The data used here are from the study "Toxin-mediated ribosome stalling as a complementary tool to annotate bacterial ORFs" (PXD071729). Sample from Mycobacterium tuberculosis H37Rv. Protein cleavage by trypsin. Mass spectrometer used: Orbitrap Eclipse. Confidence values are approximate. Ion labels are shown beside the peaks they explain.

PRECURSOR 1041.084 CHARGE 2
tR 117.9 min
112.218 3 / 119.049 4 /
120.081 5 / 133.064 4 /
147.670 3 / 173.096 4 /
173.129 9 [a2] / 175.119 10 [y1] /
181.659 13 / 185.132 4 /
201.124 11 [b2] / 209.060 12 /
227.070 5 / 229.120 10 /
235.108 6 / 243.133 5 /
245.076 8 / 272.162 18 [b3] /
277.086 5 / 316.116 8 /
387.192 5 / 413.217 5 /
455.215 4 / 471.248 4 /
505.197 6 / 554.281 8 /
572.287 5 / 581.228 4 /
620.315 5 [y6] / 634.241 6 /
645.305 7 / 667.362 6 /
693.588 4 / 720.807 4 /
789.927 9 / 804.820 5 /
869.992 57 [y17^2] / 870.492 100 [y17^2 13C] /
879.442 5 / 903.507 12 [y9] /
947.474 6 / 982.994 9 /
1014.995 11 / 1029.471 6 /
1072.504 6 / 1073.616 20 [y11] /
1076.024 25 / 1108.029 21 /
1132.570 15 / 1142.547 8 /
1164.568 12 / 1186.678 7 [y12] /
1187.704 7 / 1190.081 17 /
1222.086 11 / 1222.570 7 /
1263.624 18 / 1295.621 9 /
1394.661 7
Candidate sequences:
1. TVAAPPVC[Carbamidomethyl]VLGLGLIGGSIMR, probability 90%
Modified residues: carbamidomethylation on C8; Theoretical neutral mass: 2080.1537 Da; Source protein: Prephenate dehydrogenase (tyrA, O69721); Protein positions: 4-24; Taxon: Mycobacterium tuberculosis; Order taken from the database: T1-V2, P5-V9, G11-L12, G13-I15, G16-M20